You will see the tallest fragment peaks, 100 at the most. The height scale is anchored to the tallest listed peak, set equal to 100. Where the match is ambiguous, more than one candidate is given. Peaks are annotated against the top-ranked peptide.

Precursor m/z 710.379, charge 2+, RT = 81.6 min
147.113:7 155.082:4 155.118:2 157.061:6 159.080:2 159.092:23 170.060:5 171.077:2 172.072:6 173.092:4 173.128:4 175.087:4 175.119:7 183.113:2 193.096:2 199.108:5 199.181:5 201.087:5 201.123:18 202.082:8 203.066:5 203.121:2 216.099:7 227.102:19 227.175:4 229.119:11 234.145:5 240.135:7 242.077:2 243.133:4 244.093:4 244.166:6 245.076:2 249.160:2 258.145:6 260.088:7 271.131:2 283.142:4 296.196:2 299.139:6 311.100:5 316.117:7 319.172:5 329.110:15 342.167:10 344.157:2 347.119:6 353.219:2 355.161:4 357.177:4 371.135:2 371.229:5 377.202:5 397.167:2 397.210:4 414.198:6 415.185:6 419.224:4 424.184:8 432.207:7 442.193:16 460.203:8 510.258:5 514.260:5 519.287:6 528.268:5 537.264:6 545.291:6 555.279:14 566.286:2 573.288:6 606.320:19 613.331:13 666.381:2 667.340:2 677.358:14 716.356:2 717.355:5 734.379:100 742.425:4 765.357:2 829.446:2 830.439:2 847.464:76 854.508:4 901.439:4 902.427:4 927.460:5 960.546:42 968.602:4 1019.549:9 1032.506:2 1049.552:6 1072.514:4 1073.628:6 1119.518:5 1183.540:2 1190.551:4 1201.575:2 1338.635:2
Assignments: 175.119 y1 | 319.172 y3 | 519.287 y5 | 606.320 y6 | 677.358 y7 | 734.379 y8 | 847.464 y9 | 960.546 y10 | 1073.628 y11 | 203.066 b2 | 260.088 b3 | 347.119 b4 | 460.203 b5 | 573.288 b6 | 717.355 y8-NH3 | 829.446 y9-H2O | 830.439 y9-NH3 | 242.077 b3-H2O | 329.110 b4-H2O | 442.193 b5-H2O | 555.279 b6-H2O | 432.207 a5 | 545.291 a6 | 173.128 int(SL-CO) | 183.113 int(SL-H2O) | 199.181 int(LL-CO) | 201.123 int(SL) | 216.099 int(GAS) | 227.175 int(LL) | 240.135 int(GSL-H2O) | 258.145 int(GSL) | 371.229 int(GSLL)
Leading candidate: SDGSLLLGASSLSGR
Assignment confidence: 99%
PTMs: none
Chemical formula: C58H102N18O23
Backbone bonds with an ion: 11 of 14
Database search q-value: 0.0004
Organism: Rattus norvegicus
Observed mass: 1418.743 Da
Order not shown by the fragments: S1-D2, S11-L12, S13-G14

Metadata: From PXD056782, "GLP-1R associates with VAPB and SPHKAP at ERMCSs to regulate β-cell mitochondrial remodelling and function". The sample was prepared from Rattus norvegicus. Sample conditions: material: beta cell line (insulinoma cells); extract: anti-FLAG co-immunoprecipitate, on-bead tryptic digest. Digestion was done with trypsin. The mass spectrometer used was Q Exactive, with HCD as the fragmentation method.